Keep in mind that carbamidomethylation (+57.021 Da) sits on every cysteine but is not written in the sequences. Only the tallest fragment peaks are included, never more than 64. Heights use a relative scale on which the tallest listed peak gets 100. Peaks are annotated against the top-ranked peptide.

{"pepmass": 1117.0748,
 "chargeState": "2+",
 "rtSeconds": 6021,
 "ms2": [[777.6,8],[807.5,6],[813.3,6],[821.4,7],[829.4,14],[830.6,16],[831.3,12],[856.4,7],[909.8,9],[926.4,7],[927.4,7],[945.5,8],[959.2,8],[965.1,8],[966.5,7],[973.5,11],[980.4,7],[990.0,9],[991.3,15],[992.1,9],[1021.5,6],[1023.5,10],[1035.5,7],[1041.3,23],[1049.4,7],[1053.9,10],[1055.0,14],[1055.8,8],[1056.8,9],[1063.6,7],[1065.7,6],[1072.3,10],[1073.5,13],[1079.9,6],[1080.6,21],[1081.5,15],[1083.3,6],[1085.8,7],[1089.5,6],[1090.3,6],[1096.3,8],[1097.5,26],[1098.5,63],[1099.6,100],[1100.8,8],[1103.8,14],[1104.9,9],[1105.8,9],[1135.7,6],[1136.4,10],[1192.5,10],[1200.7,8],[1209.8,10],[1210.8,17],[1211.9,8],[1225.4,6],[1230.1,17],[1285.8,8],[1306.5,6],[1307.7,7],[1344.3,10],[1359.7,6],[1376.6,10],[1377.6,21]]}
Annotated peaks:
mz,ion
1097.5,b12
1377.6,y13
1023.5,y9
1192.5,b13-18
1136.4,y10
927.4,b10
856.4,b9
966.5,b11-18
1306.5,y12
Suggested sequence: SALQNAASIAGLLLTTECAITD - low, 40%

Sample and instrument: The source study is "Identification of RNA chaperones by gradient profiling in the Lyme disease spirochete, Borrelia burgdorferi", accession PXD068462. Species sampled: Borreliella burgdorferi. Gradient profiling of Borrelia burgdorferi lysate on a glycerol gradient to find RNA-binding proteins that co-sediment with small RNAs and nascent mRNAs. Proteins in each gradient fraction of one lysate were identified by label-free LC-MS/MS; candidate proteins were then tested for RNA chaperone activity in vitro. Sample conditions: run type: fraction series; strain: B31-5A4; material: cell lysate; medium: BSK-II medium; extract: glycerol gradient 10-40% fraction; fraction: fraction 7. Enzyme: trypsin. Data were collected with CID fragmentation on LTQ Orbitrap Velos. Fragment m/z values are accurate only to about 0.5.